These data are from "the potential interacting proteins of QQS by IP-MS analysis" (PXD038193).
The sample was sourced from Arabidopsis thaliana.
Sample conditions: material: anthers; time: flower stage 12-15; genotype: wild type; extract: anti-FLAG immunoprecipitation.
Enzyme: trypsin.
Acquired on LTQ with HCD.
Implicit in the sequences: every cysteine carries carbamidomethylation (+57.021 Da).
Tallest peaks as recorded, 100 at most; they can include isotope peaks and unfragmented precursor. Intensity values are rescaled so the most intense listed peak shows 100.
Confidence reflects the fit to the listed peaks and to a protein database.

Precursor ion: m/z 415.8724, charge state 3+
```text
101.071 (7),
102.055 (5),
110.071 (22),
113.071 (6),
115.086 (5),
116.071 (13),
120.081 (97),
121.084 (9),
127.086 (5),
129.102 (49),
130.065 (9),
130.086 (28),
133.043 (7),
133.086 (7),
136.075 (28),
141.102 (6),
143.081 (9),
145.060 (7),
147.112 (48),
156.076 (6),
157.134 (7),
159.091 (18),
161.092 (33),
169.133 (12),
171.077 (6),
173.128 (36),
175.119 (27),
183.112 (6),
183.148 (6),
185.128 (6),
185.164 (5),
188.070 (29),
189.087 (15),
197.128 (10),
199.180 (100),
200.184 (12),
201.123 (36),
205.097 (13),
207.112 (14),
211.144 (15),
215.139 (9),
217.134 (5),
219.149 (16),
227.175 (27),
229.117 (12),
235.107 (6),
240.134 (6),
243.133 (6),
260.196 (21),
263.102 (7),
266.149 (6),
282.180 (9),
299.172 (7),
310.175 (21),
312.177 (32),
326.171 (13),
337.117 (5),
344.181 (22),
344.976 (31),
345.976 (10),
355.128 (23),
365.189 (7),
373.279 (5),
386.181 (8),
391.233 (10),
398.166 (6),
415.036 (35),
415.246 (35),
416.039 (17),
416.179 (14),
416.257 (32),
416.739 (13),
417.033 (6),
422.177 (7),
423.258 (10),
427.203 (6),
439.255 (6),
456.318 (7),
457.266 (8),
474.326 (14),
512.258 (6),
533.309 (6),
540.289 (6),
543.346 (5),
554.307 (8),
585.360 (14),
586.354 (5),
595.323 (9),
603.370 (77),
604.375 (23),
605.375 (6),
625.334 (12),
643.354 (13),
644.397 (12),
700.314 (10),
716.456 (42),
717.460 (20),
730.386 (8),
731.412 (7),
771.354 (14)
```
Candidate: VFDLACIDHR (near certain)
Mods: only the fixed ones | Theoretical neutral mass: 1244.5972 Da | Explained intensity: 16% | Cleavages seen: 6 of 9 | Stretches of unproven order: V1-L4
Fragment ions: 110.071 -> H immonium; 120.081 -> F immonium; 121.084 -> F immonium isotope; 133.043 -> C(cam) immonium; 175.119 -> y1; 219.149 -> a2; 312.177 -> y2; 386.181 -> y6++; 427.203 -> y3; 540.289 -> y4; 700.314 -> y5; 771.354 -> y6